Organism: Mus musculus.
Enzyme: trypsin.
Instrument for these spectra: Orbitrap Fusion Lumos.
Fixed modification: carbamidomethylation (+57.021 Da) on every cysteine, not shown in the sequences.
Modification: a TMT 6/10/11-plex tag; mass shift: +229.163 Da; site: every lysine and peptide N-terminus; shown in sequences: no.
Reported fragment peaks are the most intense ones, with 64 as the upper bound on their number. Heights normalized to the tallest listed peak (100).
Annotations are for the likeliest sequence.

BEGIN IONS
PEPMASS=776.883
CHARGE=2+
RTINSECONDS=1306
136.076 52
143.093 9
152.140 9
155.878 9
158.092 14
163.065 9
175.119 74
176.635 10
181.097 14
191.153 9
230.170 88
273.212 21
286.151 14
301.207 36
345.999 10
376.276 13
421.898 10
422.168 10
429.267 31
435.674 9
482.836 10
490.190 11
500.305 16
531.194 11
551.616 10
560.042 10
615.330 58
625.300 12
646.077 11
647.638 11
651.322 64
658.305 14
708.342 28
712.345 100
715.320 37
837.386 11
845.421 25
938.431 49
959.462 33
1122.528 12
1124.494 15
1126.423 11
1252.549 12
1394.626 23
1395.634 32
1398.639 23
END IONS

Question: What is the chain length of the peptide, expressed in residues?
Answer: The peptide is 12 residues long.

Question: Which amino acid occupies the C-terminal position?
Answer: Arginine, R.

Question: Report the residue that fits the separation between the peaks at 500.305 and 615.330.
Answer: The difference is 115.025, which corresponds to aspartate (D), residue mass 115.027.

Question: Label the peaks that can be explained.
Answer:
175.12: y1+ +R
651.32: y5+
708.34: y6+ +G
837.39: y7+ +E
938.43: y8+ +T
1124.49: y10+ +AD
1252.55: y11+ +Q
301.21: b1+ +A
429.27: b2+ +Q
500.31: b3+ +A
615.33: b4+ +D
845.42: b6+ +TE
959.46: b8+ +GG
1122.53: b9+ +Y
158.09: y1-NH3+
286.15: y2-NH3+
273.21: a1+
136.08: Y immonium
230.17: intact tag

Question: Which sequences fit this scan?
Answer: AQADTEGGYQQR (confidence 0.99)

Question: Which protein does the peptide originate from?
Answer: Neurensin-1 (Nrsn1, P97799), residues 13 to 24.

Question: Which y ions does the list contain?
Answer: y1, y5, y6, y7, y8, y10 and y11.